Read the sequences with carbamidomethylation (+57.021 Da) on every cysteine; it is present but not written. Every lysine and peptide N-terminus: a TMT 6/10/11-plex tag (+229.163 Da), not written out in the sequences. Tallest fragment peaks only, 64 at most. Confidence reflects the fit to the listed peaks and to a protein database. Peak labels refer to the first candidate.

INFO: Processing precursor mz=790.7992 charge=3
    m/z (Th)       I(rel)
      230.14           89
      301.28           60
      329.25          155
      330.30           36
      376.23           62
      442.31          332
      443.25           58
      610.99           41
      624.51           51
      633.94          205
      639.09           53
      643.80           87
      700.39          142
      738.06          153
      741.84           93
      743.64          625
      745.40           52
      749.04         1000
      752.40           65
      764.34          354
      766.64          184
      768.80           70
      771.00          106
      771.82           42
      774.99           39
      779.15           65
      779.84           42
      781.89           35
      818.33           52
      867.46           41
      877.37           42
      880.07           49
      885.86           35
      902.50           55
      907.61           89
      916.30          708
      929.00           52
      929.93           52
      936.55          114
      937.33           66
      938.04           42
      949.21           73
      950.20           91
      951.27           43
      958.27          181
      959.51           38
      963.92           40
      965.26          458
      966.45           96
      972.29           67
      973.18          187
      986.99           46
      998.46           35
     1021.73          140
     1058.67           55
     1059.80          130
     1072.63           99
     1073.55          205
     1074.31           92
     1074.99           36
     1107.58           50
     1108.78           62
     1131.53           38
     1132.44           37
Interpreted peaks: 376.23 -> y1, 700.39 -> y4, 624.51 -> y8²⁺, 965.26 -> y15²⁺, 643.80 -> y15³⁺, 1021.73 -> y16²⁺, 329.25 -> b1, 442.31 -> b2, 745.40 -> b12²⁺, 907.61 -> y14-H2O²⁺, 949.21 -> b16-H3PO4²⁺, 301.28 -> a1, 916.30 -> y14²⁺ or y15-H3PO4²⁺, 443.25 -> b2 iso1
Hits: {"VLPPPAGYVPIRT[Phospho]PARK": "fairly high"}
PTMs: phosphorylation on T13
Chemical formula: C102[13C]8H183N26[15N]2O27P
Calculated monoisotopic mass: 2369.3754 Da
Precursor mass error: +0.1 ppm
Share of listed intensity explained: 31%
Protein match: Splicing factor 3B subunit 1 (SF3B1, O75533)
Organism: Homo sapiens
Order not shown by the fragments: P3-V9, P10-R12, P14-R16

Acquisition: The sample analysed here came from Homo sapiens. Sample conditions: strain: HEK293T; material: cells; extract: phosphopeptide enrichment (Fe-NTA); fraction: 1. Proteolysis was carried out with trypsin. Fragmentation by CID; spectra measured on Orbitrap Fusion Lumos. Fragment tolerance: 0.5 m/z.